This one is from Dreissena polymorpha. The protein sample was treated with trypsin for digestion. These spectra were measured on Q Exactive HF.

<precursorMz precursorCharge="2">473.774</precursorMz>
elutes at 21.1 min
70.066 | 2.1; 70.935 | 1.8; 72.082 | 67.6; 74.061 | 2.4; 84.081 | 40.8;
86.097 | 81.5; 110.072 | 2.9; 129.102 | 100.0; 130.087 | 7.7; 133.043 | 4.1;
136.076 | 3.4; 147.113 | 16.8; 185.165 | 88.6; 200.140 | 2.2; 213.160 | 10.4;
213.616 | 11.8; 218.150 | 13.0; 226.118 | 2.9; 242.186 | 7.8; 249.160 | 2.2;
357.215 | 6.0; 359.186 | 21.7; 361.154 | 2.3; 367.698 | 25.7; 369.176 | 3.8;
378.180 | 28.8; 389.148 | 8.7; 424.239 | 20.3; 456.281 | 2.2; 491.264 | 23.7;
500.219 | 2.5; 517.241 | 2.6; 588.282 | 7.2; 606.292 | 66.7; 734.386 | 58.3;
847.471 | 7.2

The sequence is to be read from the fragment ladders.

The precursor sits at m/z 473.774 with charge 2+, so the neutral mass is 945.533 Da.

For the y series, read from the C-terminus and start from water plus a proton (19.018):
y1 147.113: +128.095 = K
y2 218.150: +71.037 = A
y3 378.180: +160.030 = C(+57.02)
y4 491.264: +113.084 = L/I
y5 606.292: +115.028 = D
y6 734.386: +128.094 = K
y7 847.471: +113.085 = L/I
Remaining mass between the last y ion and MH+: 99.07 = V

b series | from N-terminus | start H+ (1.007):
b2 213.160: +212.153 = maybe L/I + V; order not shown
b4 456.281: +243.121 = maybe D + K, or R + S; order not shown

matched_peptide = VLKDIC(+57.02)AK; calculated_mass = 945.532 Da. These steps cannot tell L from I.

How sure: 0.99
Fragment annotation:
72.082	imm V
84.081	imm K-NH3
86.097	imm L/I
129.102	y1-H2O
130.087	y1-NH3
133.043	imm C(cam)
147.113	y1
185.165	a2
200.140	y2-H2O
213.160	b2
218.150	y2
242.186	LK internal
357.215	LKD internal
359.186	y6-NH3²⁺
361.154	y3-NH3
367.698	y6²⁺
378.180	y3
389.148	DIC(+57.02) internal
424.239	y7²⁺
456.281	b4
491.264	y4
517.241	KDIC(+57.02) internal
588.282	y5-H2O
606.292	y5
734.386	y6
847.471	y7